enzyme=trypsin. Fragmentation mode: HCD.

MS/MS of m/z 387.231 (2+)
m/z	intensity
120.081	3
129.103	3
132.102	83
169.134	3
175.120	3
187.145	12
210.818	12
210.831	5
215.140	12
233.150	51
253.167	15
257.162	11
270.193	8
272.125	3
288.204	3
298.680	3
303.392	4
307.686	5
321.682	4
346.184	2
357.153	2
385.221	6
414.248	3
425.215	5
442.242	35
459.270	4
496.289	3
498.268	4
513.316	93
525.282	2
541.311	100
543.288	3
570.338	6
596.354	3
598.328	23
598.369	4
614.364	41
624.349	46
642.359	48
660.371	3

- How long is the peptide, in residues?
  A total of 7 residues.

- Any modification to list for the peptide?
  No, nothing to report.

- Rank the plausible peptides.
  LRDGVTL [confident]

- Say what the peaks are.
  b5 at 541.311, a5 at 513.316, y1 at 132.102, y2 at 233.150, b6 at 642.359, b6-H2O at 624.349, a6 at 614.364, b4 at 442.242, b2-NH3 at 253.167, y2-H2O at 215.140, b2 at 270.193, b3 at 385.221, b4-NH3 at 425.215, b6^2 at 321.682, a4 at 414.248, y6 at 660.371, int(DGV) at 272.125

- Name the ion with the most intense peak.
  Peak at m/z 541.311, assigned b5: the first 5 residues (LRDGV), charge 1+.

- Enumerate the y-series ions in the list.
  y1, y2 and y6.

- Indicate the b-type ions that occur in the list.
  b2, b3, b4, b5 and b6.